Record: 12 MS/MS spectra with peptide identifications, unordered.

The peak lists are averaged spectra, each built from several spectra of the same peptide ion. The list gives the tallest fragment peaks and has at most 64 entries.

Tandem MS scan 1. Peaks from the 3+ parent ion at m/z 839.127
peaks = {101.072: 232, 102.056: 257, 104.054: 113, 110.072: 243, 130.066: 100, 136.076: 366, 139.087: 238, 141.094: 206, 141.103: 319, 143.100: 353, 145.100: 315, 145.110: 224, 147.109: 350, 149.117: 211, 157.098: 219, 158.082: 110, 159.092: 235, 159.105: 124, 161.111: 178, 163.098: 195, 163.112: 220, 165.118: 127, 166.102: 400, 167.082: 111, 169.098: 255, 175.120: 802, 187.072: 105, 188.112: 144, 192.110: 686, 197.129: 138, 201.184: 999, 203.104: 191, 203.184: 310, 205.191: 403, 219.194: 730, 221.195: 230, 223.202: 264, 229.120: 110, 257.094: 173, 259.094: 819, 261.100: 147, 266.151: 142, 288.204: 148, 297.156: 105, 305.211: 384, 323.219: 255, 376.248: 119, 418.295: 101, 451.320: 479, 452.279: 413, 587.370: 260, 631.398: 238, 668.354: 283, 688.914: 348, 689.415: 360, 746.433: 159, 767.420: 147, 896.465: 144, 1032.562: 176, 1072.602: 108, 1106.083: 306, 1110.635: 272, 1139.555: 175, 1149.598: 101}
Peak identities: imm(Q) 101.07; imm(E) 102.06; imm(W) 159.09; y1 175.12; y2 288.20; tag ion 305.21; b1 452.28; y4 587.37; y7 2+ 631.40; b3 668.35; y8 2+ 688.91; y8 2+ isotope 689.42; y9 2+ 746.43; b4 767.42; b5 896.47; y14 2+ 1032.56; b13-NH3 2+ 1106.08; b7 1139.56
Top candidate: [iTRAQ8plex]-FSEVEQN[Deamidated]DK[iTRAQ8plex]LEWLIR
Confidence: 0.99
Residues whose order the peaks leave open: S2-E3, K9-E11, W12-L13

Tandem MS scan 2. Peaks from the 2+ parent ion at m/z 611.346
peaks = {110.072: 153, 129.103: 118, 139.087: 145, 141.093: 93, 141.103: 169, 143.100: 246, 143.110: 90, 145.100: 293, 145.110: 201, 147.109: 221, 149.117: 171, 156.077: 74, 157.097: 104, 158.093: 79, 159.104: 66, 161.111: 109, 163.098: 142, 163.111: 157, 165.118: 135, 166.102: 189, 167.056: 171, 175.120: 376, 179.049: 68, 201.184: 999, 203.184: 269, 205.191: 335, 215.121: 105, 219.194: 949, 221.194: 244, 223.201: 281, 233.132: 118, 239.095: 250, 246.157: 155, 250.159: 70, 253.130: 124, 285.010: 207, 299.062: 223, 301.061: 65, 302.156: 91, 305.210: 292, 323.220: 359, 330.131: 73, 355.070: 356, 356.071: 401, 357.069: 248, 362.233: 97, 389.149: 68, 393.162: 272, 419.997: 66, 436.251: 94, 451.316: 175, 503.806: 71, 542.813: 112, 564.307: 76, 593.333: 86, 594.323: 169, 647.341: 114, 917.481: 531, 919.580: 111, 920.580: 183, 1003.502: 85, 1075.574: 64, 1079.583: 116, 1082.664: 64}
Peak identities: y1-NH3 158.09; y1 175.12; tag ion 305.21; b1 362.23
Top candidate: [iTRAQ8plex]-GTLTGNAQR
Confidence: 0.90
Residues whose order the peaks leave open: T2-Q8

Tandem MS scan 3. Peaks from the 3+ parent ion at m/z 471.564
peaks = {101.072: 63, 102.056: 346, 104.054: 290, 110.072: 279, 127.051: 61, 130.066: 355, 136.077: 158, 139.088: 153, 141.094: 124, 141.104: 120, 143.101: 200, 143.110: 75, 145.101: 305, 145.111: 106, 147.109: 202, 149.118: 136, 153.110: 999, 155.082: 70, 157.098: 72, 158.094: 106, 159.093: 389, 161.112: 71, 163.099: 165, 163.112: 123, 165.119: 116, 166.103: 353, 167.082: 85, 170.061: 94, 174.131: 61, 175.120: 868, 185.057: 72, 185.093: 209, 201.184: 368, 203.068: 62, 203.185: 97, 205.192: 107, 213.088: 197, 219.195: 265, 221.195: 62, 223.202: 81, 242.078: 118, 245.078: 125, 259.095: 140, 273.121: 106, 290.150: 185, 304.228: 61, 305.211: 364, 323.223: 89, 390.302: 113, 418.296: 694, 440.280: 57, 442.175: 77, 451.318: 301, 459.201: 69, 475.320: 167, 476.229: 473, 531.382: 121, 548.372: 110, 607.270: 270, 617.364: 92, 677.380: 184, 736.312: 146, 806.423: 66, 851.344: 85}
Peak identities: imm(E) 102.06; imm(M) 104.05; y1-NH3 158.09; imm(W) 159.09; y1 175.12; y2-NH3 273.12; y2 290.15; tag ion 305.21; a1 390.30; b1 418.30; y3-NH3 459.20; b2 475.32; y3 476.23; y4 607.27; b4 677.38; y5 736.31; b5 806.42; y6 851.34
Top candidate: [iTRAQ8plex]-IGSDEMWDR
Confidence: 0.99
Residues whose order the peaks leave open: none

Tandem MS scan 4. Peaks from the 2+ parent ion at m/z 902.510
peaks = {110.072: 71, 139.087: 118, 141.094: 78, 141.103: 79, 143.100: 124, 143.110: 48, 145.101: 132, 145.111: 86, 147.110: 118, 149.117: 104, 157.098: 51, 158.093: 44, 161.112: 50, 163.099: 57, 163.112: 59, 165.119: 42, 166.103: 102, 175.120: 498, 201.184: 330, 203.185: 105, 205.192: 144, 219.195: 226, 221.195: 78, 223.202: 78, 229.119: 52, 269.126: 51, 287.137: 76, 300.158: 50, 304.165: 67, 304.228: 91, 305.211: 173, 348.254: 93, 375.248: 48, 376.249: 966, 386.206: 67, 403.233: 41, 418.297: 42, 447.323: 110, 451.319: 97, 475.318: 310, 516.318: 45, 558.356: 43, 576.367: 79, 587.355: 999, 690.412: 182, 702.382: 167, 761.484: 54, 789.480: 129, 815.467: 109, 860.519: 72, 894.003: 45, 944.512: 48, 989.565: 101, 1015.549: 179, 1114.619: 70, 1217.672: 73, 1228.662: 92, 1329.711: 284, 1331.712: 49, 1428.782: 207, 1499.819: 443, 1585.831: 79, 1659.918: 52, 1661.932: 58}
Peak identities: y1-NH3 158.09; y1 175.12; internal LN[Deamidated] 229.12; y2-NH3 287.14; internal VAE 300.16; y2 304.17; tag ion 305.21; a1 348.25; b1 376.25; y3-NH3 386.21; y3 403.23; a2 447.32; b2 475.32; y4 516.32; b3-H2O 558.36; b3 576.37; y5 587.36; b4 690.41; y6 702.38; a5 761.48; b5 789.48; y7 815.47; b6 860.52; parent-NH3 2+ 894.00; y8 944.51; b7 989.57; y9 1015.55; y10 1114.62; b9 1217.67; y11 1228.66; y12 1329.71; y13 1428.78
Top candidate: [iTRAQ8plex]-AVTNVAELN[Deamidated]ALVER
Confidence: 0.99
Residues whose order the peaks leave open: none

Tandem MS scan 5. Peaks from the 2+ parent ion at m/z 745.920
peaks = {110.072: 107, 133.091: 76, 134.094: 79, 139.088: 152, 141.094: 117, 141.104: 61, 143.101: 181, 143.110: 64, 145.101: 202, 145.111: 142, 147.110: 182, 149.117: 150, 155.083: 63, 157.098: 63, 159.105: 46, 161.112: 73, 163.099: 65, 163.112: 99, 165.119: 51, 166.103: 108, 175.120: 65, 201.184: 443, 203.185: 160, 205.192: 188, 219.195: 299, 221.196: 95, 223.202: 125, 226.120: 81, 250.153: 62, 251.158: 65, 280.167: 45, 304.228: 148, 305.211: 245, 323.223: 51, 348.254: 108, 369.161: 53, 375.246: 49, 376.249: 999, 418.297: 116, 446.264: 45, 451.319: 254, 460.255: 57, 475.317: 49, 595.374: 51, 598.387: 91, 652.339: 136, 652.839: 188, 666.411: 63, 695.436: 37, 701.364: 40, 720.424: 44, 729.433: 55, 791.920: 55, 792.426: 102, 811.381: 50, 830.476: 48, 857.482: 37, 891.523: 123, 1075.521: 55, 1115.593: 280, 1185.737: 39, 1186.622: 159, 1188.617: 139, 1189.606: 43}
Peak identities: tag ion 305.21; a1 348.25; b1 376.25; y1 451.32; y2 598.39; y3 729.43; y4 830.48; y7 1115.59
Top candidate: [iTRAQ8plex]-APGMTMFK[iTRAQ8plex]
Confidence: 0.99
Residues whose order the peaks leave open: P2-M4

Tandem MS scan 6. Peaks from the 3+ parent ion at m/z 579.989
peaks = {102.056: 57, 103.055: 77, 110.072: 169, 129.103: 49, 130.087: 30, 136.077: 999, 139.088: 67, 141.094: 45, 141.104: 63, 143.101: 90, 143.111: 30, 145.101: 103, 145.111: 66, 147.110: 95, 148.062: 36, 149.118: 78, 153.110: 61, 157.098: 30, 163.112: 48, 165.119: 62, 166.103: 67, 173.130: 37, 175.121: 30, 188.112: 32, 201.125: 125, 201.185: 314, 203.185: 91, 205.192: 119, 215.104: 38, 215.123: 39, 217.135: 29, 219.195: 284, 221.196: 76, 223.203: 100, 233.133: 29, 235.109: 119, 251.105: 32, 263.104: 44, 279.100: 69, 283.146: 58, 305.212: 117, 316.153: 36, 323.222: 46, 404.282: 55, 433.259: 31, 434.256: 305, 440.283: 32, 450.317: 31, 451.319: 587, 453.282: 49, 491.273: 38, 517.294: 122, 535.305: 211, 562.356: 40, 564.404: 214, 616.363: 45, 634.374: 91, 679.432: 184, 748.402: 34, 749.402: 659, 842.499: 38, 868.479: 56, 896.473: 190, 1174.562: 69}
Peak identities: imm(E) 102.06; imm(Y) 136.08; internal TV-CO 173.13; internal TV 201.13; internal VD 215.10; internal DF-CO 235.11; internal YD-CO 251.11; internal DF 263.10; internal YD 279.10; tag ion 305.21; internal TVD 316.15; b1 434.26; y1 451.32; b2-H2O 517.29; b2 535.31; y2 564.40; b3-H2O 616.36; b3 634.37; y3 679.43; b4 749.40; y4 842.50; a5 868.48; b5 896.47; b7 1174.56
Top candidate: [iTRAQ8plex]-ETVDFYDLK[iTRAQ8plex]
Confidence: 0.99
Residues whose order the peaks leave open: none

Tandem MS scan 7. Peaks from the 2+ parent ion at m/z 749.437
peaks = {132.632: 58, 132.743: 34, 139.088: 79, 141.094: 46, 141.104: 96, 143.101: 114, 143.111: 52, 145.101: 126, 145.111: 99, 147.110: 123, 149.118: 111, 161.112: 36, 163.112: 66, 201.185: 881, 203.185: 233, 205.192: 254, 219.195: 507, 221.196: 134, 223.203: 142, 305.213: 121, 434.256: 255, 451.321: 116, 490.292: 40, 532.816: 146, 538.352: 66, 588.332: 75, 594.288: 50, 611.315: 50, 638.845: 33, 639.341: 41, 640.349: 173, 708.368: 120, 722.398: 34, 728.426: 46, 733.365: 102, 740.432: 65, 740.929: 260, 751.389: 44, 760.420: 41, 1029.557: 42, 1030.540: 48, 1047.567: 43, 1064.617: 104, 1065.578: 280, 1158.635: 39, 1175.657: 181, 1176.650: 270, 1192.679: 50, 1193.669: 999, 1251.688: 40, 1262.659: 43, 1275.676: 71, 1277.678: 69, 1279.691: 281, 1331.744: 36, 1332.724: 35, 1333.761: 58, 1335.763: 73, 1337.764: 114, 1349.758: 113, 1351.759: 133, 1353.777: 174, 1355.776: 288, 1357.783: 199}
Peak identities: tag ion 305.21; b1 434.26; y1 451.32; y6 2+ 532.82; y2 538.35; b2 594.29; a3 722.40; b3-NH3 733.37; parent-H2O 2+ 740.43; parent-NH3 2+ 740.93; b6-H2O 1029.56; b6-NH3 1030.54; b6 1047.57; y6 1064.62
Top candidate: [iTRAQ8plex]-EC[Carbamidomethyl]RPLSK[iTRAQ8plex]
Confidence: 0.99
Residues whose order the peaks leave open: R3-L5

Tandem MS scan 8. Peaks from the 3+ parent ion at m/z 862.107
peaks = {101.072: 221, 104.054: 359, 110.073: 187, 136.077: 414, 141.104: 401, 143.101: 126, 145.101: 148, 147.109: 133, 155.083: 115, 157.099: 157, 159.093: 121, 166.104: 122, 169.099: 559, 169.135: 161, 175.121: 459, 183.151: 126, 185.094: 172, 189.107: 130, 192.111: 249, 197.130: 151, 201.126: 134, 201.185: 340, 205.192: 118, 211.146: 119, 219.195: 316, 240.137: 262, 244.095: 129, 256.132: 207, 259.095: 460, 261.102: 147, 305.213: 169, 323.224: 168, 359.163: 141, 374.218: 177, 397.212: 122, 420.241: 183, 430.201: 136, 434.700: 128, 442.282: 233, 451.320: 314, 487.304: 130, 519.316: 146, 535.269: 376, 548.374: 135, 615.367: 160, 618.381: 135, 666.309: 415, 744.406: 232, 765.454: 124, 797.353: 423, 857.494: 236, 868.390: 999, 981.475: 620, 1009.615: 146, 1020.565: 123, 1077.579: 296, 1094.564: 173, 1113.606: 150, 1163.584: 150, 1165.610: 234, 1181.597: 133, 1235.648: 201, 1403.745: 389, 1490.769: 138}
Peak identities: imm(Q) 101.07; imm(M) 104.05; imm(Y) 136.08; internal PA-CO 141.10; internal SP-CO 157.10; internal PA 169.10; y1 175.12; internal SP 185.09; internal LS 201.13; internal PAA 240.14; internal SPA 256.13; tag ion 305.21; y3 374.22; b1 420.24; y4 487.30; b2 535.27; y5 615.37; b3 666.31; y6 744.41; b4 797.35; y7 857.49; b5 868.39; b6 981.48; y8 1020.57; y9 1077.58; b7 1094.56; b8-H2O 1163.58; b8 1181.60; y11 1235.65; y13 1403.75; y14 1490.77
Top candidate: [iTRAQ8plex]-DDMMALLSPAASGYLEQLAQR
Confidence: 0.99
Residues whose order the peaks leave open: P9-A10, A11-S12, A19-Q20

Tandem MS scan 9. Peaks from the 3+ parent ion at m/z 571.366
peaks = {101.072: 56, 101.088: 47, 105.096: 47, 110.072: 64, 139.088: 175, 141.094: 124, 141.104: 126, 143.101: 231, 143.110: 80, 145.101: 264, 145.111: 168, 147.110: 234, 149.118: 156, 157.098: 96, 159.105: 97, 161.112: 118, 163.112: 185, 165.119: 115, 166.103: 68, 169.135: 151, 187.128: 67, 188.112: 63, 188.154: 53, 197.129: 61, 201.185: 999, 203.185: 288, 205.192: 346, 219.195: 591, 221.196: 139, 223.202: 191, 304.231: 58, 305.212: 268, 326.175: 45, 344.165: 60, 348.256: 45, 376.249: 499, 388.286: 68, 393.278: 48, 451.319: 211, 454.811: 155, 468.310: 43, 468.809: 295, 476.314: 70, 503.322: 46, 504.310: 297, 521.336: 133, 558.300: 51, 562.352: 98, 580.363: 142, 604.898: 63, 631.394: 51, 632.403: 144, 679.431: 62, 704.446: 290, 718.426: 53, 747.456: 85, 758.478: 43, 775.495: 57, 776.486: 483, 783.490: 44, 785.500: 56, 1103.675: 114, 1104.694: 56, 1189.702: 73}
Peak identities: imm(Q) 101.07; tag ion 305.21; internal PVE 326.18; a1 348.26; b1 376.25; y1 451.32; b3 2+ 468.81; a2 476.31; b2 504.31; y2-H2O 562.35; y2 580.36; y5 2+ 604.90; b6 2+ 631.39; y3 679.43; y4-H2O 758.48; y4 776.49
Top candidate: [iTRAQ8plex]-AQK[iTRAQ8plex]PVEK[iTRAQ8plex]
Confidence: 0.99
Residues whose order the peaks leave open: none

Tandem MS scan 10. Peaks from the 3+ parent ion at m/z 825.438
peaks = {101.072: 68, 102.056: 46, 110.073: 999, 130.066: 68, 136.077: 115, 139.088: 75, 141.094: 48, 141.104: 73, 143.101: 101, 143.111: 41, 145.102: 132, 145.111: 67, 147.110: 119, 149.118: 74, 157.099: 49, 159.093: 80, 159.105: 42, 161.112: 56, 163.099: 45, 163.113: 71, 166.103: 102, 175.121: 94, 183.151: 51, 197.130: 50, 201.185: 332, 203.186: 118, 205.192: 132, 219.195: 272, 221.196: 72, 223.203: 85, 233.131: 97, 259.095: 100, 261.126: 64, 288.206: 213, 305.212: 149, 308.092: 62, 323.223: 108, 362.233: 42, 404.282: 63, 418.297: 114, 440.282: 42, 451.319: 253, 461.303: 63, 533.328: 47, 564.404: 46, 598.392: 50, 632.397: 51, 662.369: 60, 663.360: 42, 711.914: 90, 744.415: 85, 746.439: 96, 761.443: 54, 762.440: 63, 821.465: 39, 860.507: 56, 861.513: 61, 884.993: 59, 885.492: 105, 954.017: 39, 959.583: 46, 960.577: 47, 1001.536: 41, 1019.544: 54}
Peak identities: imm(H) 110.07; imm(Y) 136.08; imm(W) 159.09; tag ion 305.21; b1 362.23; y1 451.32; b2 461.30; y2 598.39; b5 746.44; b7-H2O 1001.54; b7 1019.54
Top candidate: [iTRAQ8plex]-GVLGDWSHPYLTMDFK[iTRAQ8plex]
Confidence: 0.90
Residues whose order the peaks leave open: L3-D5, W6-S7, H8-D14

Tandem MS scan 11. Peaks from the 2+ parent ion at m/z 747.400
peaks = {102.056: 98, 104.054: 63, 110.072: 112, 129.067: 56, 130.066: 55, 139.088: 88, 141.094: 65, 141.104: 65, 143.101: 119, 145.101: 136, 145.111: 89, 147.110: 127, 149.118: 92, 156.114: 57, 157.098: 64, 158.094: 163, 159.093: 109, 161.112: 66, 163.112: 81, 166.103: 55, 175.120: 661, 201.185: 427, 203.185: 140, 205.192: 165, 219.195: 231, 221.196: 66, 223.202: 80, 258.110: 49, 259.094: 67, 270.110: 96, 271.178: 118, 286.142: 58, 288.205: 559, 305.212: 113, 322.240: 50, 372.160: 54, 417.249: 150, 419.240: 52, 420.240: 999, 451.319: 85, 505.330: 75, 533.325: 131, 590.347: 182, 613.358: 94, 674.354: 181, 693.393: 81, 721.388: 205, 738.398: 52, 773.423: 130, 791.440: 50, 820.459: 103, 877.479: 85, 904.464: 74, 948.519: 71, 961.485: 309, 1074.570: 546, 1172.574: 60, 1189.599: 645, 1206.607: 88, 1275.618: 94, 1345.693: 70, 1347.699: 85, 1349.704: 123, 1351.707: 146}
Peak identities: imm(E) 102.06; imm(M) 104.05; internal GA 129.07; internal VG 157.10; y1-NH3 158.09; y1 175.12; internal GAE 258.11; internal EE 259.09; y2-NH3 271.18; y2 288.21; tag ion 305.21; y3 417.25; b1 420.24; a2 505.33; b2 533.33; b3 590.35; y6 674.35; a4 693.39; b4 721.39; parent-H2O 2+ 738.40; y7 773.42; b5 820.46; b6 877.48; y8 904.46; b7 948.52; y9 961.49; y10 1074.57; b9 1206.61
Top candidate: [iTRAQ8plex]-DLGMVGAEELR
Confidence: 0.99
Residues whose order the peaks leave open: none

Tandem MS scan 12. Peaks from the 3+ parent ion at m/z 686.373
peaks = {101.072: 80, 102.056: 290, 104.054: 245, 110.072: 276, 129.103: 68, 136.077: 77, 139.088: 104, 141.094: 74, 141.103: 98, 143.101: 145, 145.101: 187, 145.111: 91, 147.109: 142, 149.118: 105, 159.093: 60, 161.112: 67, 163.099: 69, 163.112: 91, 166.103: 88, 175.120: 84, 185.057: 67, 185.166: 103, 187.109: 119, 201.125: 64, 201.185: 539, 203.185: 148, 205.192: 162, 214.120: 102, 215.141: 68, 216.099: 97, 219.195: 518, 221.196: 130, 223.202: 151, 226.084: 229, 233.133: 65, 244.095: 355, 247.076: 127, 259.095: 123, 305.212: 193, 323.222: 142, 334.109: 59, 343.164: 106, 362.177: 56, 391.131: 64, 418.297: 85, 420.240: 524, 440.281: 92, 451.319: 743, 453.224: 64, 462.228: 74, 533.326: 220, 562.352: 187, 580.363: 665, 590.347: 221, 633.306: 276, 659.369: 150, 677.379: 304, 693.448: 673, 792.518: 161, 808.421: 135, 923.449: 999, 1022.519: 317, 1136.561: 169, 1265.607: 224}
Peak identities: imm(E) 102.06; imm(M) 104.05; internal VN 214.12; internal NE-CO 216.10; internal NE-H2O 226.08; internal NE 244.10; internal MD 247.08; tag ion 305.21; internal SMD 334.11; internal VNE 343.16; internal GSMD 391.13; b1 420.24; y1 451.32; b2 533.33; a3 562.35; y2 580.36; b3 590.35; b4-H2O 659.37; b4 677.38; y3 693.45; y4 792.52; b5 808.42; b6 923.45; b7 1022.52; b8 1136.56; b9 1265.61
Top candidate: [iTRAQ8plex]-DLGSMDVNEVIEK[iTRAQ8plex]
Confidence: 0.99
Residues whose order the peaks leave open: none

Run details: Organism(s): Escherichia coli. The fragments were produced by HCD.